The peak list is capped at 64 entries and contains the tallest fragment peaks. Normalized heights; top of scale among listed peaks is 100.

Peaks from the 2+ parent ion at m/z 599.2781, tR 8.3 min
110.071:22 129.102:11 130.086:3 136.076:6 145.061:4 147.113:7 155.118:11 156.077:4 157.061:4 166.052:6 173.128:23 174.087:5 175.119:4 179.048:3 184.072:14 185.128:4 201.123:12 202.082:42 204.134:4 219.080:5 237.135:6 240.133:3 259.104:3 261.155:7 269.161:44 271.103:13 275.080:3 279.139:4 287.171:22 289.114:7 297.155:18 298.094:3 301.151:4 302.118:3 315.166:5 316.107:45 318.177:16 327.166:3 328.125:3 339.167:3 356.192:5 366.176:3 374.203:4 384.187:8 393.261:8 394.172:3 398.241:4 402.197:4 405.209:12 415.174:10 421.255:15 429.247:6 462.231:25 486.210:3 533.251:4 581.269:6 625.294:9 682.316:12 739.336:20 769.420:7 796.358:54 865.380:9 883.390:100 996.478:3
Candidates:
  GGSISGGGYGSGGGK (confidence 99%)
Modifications: none | Formula: C48H76N16O20 | Monoisotopic mass: 1196.5422 Da | Intensity explained: 63% | Order not fixed by the main ion series: G1-S3
Annotation: {"129.102": "y1-H2O", "130.086": "y1-NH3", "136.076": "Y immonium", "145.061": "internal-GS", "147.113": "y1", "173.128": "internal-SI-CO", "174.087": "a3", "184.072": "b3-H2O", "201.123": "internal-SI", "202.082": "b3", "204.134": "y2", "259.104": "internal-SGGG", "261.155": "y3", "287.171": "a4", "297.155": "b4-H2O", "301.151": "y4-NH3", "315.166": "b4", "318.177": "y4", "374.203": "a5", "384.187": "b5-H2O", "402.197": "b5", "405.209": "y5", "462.231": "y6", "533.251": "y13-H2O^2+", "625.294": "y7", "682.316": "y8", "739.336": "y9", "796.358": "y10", "865.380": "y11-H2O", "883.390": "y11", "996.478": "y12"}

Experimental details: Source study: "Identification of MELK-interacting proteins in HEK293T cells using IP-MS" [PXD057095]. Sample origin: Homo sapiens. Sample conditions: strain: HEK293T; material: cell lysate; extract: anti-FLAG immunoprecipitate, 3×FLAG peptide eluate; time: 48 h after transfection. Peptides were produced with trypsin as the protease. The instrument in this experiment was Q Exactive HF; ions were fragmented by HCD.